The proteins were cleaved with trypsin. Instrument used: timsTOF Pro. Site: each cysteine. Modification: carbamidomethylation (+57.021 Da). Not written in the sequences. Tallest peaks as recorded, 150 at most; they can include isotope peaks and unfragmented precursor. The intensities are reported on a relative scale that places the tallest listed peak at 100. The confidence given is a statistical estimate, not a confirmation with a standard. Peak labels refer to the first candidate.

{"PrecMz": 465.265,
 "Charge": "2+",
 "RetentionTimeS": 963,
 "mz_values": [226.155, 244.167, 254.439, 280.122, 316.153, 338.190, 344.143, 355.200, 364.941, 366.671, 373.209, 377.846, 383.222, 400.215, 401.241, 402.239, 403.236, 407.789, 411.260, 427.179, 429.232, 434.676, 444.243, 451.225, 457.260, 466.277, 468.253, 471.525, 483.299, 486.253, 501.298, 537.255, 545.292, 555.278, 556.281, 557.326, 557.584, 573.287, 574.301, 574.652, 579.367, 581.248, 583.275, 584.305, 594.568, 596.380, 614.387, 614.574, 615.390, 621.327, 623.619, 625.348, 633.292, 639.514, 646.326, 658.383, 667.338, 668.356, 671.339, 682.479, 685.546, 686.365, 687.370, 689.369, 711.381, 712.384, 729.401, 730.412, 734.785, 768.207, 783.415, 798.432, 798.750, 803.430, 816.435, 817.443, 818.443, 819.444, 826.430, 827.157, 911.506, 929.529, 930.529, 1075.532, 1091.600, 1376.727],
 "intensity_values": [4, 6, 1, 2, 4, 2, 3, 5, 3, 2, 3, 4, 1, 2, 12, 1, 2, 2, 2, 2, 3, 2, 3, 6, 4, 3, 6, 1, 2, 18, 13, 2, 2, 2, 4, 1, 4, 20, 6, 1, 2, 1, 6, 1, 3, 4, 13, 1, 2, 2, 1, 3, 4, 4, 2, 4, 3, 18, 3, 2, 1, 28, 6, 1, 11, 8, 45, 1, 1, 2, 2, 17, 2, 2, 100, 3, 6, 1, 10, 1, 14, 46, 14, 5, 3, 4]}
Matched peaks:
mz,ion
226.16,y2-H2O+
244.17,y2+
316.15,b3+
355.20,y3-H2O+
373.21,y3+
400.22,y7-NH3++
429.23,b4+
444.24,internal-SDIK
483.30,y4-H2O+
486.25,internal-DIKE
501.30,y4+
557.33,b5+
596.38,y5-H2O+
614.39,y5+
615.39,y5+ isotope
668.36,b6-H2O+
686.37,b6+
687.37,b6+ isotope
729.40,y6+
783.42,b7+
798.43,y7-H2O+
816.44,y7+
817.44,y7+ isotope
929.53,precursor+
930.53,precursor+ isotope
ID: LSDIKEPK
Reliability: 99%
Modifications: none
Explained intensity: 63%
Bond coverage: 7 of 7
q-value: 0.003
Residues whose order the peaks leave open: none